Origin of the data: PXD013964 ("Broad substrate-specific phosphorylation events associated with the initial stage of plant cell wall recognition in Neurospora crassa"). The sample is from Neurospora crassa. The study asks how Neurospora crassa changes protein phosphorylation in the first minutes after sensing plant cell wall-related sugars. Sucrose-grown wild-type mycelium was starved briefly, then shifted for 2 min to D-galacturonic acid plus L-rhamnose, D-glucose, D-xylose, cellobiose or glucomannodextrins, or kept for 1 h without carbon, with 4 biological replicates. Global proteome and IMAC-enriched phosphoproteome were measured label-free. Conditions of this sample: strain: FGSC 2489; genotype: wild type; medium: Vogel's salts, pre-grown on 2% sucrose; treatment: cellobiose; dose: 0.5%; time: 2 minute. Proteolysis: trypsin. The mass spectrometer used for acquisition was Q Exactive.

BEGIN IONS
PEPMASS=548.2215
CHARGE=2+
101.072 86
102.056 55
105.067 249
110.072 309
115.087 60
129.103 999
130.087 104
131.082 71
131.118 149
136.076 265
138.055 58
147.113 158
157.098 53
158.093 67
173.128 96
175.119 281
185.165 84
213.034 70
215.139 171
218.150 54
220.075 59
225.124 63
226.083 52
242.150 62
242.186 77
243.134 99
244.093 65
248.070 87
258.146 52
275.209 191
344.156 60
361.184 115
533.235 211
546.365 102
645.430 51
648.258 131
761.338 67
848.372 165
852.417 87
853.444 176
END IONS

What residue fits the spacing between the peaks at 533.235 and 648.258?
A gap of 115.023 fits aspartate (D), residue mass 115.027.

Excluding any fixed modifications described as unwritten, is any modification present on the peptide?
Yes, report carbamidomethylation on C2.

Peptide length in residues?
10 residues.

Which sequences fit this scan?
SC[+57.0215]SLDGDADR (prob. 0.99)

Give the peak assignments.
175.119 y1, 533.235 y5, 848.372 y8, 648.258 y6, 361.184 y3, 248.070 b2, 158.093 y1-NH3, 761.338 y7, 244.093 internal GDA, 344.156 y3-NH3, 220.075 a2

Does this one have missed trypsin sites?
None.